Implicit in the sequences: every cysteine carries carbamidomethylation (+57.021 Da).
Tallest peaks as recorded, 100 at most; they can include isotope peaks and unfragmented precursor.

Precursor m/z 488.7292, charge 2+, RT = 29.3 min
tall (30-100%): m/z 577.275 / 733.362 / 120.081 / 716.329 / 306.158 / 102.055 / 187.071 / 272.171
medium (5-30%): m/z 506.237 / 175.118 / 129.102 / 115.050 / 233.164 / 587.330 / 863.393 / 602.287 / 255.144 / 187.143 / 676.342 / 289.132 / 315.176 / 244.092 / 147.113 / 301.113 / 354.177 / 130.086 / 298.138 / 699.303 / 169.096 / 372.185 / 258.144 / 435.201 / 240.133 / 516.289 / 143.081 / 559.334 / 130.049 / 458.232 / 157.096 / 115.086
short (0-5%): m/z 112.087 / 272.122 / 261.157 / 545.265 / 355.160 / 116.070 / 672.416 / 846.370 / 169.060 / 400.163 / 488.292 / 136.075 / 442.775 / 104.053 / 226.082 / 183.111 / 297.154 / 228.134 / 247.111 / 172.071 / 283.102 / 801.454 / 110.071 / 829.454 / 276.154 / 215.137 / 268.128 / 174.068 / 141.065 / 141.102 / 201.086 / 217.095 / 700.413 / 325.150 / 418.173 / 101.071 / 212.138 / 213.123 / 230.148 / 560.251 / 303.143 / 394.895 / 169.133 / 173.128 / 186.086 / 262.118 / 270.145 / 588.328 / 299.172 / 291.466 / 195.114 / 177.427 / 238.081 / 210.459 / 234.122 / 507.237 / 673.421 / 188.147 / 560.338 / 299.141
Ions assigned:
mz,ion
102.055,E immonium
104.053,M immonium
112.087,R-NH3 immonium
115.050,b2
115.086,int. AA-CO
129.102,int. GV-CO
143.081,int. AA
157.096,int. GV
169.060,int. GE-H2O
175.118,y1
187.071,int. GE
201.086,int. AE
226.082,b3-H2O
228.134,int. GVA
244.092,b3
272.122,int. AAE
283.102,b4-H2O
289.132,y2-NH3
299.172,int. GVAA
301.113,b4
306.158,y2
418.173,y3-NH3
435.201,y3
506.237,y4
507.237,y4 iso1
560.251,y5-NH3
577.275,y5
676.342,y6
733.362,y7
Sequence: GGEGVAAEMR 99%
Molecular formula: C38H65N13O15S | Calculated monoisotopic mass: 975.4444 Da | Precursor mass error: -0.5 ppm | Stretches of unproven order: none
Probably mixed in: IFNGSGEPR, 2+, precursor 488.75. Ions: b2 261.157, y2 272.171, y4 458.232, y5 545.265, y6 602.287, y7 716.329, y8 863.393

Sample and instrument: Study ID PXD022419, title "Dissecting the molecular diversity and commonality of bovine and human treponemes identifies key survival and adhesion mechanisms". Conditions of this sample: material: cell pellet. Proteolytic enzyme: trypsin. Measured on Q Exactive.